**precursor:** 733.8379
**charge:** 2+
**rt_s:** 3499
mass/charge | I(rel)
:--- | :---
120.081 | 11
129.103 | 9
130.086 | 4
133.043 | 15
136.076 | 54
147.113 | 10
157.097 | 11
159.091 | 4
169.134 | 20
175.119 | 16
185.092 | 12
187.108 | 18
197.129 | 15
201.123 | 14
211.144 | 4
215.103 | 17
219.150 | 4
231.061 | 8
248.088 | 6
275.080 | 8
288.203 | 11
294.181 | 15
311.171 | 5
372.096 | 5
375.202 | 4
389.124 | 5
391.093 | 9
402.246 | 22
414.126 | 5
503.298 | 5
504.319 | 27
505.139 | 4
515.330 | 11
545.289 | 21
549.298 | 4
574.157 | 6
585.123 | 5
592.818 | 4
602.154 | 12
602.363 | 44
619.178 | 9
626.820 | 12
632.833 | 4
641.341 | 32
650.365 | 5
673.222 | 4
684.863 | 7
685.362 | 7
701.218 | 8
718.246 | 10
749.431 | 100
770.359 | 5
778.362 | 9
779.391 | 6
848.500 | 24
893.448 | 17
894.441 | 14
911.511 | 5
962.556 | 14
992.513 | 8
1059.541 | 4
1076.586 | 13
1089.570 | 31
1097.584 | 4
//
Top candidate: DDC(cam)NNVFSINLR
ID confidence: 0.99
Modified residues: carbamidomethylation on C3
Formula: C60H95N19O22S
Monoisotopic mass: 1465.6620 Da
Error: -0.5 ppm
Explained intensity: 40%
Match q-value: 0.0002
Protein's organism: Psylliodes chrysocephalus
Measured neutral mass: 1465.661 Da
Order not fixed by the main ion series: none
Peaks accounted for: Imm-F at 120.08; Imm-C(cam) at 133.04; y1 at 175.12; b2 at 231.06; y2 at 288.20; internal C(cam)NN at 389.12; b3 at 391.09; y3 at 402.25; b4 at 505.14; y4 at 515.33; b5-NH3 at 602.15; y5 at 602.36; b5 at 619.18; b6-NH3 at 701.22; b6 at 718.25; y6 at 749.43; y7 at 848.50; y9 at 1076.59

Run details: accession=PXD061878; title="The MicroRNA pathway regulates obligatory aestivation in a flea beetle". The sample originates from Psylliodes chrysocephalus. Recorded for this sample: material: whole body, adult females (pool of 4). Protein cleavage by trypsin. Fragmentation by HCD; spectra measured on Q Exactive.